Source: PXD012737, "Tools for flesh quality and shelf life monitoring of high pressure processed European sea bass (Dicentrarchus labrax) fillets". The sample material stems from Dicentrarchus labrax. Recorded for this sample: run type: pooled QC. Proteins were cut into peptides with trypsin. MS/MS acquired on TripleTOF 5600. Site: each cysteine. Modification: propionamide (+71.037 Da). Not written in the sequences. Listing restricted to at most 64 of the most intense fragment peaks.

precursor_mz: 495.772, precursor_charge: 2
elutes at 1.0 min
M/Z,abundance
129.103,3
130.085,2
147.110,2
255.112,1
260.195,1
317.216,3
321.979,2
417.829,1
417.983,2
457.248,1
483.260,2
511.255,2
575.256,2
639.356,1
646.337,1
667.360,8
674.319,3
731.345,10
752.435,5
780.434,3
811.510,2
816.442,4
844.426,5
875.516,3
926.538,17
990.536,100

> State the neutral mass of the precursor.
It is 989.529 Da, since (m/z − 1.00728) × 2 gives that value.

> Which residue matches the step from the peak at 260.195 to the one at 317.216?
The step is 57.021; glycine (G) has residue mass 57.021 and matches it.

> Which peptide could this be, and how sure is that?
DRGM(ox)VVGIK
Reliability: 99%

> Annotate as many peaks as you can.
m/z 129.103: y1-H2O
m/z 130.085: y1-NH3
m/z 147.110: y1
m/z 255.112: b2-NH3
m/z 260.195: y2
m/z 317.216: y3
m/z 511.255: b5-CH4SO
m/z 575.256: b5
m/z 674.319: b6
m/z 731.345: b7
m/z 780.434: b8-CH4SO
m/z 811.510: y8-CH4SO
m/z 844.426: b8
m/z 875.516: y8
m/z 990.536: parent

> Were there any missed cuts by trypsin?
The number of missed sites is 1: after R2.

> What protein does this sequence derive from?
Fructose-bisphosphate aldolase (A0A8C4ERS3), residues 100 to 108; the same sequence is also encoded elsewhere (other genes: 3).

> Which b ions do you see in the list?
b5, b6, b7 and b8.